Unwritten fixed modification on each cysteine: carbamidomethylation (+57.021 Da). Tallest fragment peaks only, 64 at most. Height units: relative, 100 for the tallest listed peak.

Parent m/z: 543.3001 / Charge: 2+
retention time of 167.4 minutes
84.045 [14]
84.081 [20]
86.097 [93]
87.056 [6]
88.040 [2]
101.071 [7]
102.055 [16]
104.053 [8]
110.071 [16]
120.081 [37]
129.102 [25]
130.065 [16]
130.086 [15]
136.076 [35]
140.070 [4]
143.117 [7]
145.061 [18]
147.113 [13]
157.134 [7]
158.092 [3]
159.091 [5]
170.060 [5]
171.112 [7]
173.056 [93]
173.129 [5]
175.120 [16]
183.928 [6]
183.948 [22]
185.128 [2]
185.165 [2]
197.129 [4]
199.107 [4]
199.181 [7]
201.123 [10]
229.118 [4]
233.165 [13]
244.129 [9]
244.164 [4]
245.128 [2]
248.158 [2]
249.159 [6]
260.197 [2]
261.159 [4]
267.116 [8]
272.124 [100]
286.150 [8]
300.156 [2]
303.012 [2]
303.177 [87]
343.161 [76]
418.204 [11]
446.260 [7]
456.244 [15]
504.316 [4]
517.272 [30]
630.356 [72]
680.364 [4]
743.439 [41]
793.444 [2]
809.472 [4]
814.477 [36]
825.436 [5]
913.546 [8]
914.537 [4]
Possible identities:
1. (carb)-EVAIIVDQR 99%
PTMs: carbamylation on the N-terminus
Molecular formula: C46H80N14O16
Calculated monoisotopic mass: 1084.5877 Da
Mass error: -1.9 ppm
From protein: D-glutamate cyclase, mitochondrial (DGLUCY, Q7Z3D6)
Taxon: Homo sapiens
Stretches of unproven order: none
Identified fragments: 84.05 immonium E-H2O; 86.10 immonium L/I; 88.04 immonium D; 101.07 immonium Q; 102.06 immonium E; 143.12 internal VA-CO; 145.06 a1; 157.13 internal AI-CO; 158.09 y1-NH3; 171.11 internal VA; 173.06 b1; 175.12 y1; 185.13 internal AI; 244.13 a2; 272.12 b2; 286.15 y2-NH3; 303.18 y2; 343.16 b3; 418.20 y3; 456.24 b4; 517.27 y4; 630.36 y5; 743.44 y6; 814.48 y7; 913.55 y8

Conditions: The sample derives from Homo sapiens. Sample conditions: material: high-grade serous ovarian tumour tissue; clinical group: high-grade serous ovarian cancer. The proteins had been digested by trypsin. Frag. method: HCD.